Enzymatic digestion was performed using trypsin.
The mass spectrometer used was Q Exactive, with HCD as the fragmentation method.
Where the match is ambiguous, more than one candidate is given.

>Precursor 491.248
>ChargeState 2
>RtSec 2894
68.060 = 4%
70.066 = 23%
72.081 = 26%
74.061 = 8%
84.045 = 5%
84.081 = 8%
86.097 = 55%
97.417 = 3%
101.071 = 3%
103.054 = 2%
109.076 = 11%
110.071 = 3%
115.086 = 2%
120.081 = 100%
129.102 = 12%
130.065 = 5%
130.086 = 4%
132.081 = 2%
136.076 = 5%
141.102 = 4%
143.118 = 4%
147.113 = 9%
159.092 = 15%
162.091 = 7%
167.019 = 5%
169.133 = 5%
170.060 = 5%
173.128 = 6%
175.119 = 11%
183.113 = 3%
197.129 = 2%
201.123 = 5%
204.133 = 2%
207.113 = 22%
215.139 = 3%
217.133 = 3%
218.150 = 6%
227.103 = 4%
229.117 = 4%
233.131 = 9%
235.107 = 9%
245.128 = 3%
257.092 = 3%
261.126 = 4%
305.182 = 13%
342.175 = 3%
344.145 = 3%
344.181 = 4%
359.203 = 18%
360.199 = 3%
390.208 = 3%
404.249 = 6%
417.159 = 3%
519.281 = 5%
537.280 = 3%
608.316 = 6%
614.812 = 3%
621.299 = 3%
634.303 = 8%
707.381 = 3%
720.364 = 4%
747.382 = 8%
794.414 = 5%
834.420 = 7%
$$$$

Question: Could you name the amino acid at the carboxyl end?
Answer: It is lysine (K).

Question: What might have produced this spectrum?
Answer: FSLDDVSAK
Match confidence: 99%
Other possibilities: -

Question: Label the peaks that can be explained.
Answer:
72.081 → imm(V)
84.081 → imm(K-17)
86.097 → imm(L/I)
120.081 → imm(F)
129.102 → y1-18
130.086 → y1-17
147.113 → y1
201.123 → y2-17
207.113 → a2
218.150 → y2
229.117 → int(LD)
235.107 → b2
305.182 → y3
344.145 → int(LDD)
404.249 → y4
417.159 → int(DDVS)
519.281 → y5
634.303 → y6
747.382 → y7
834.420 → y8

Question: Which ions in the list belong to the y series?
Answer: y1, y2, y3, y4, y5, y6, y7 and y8.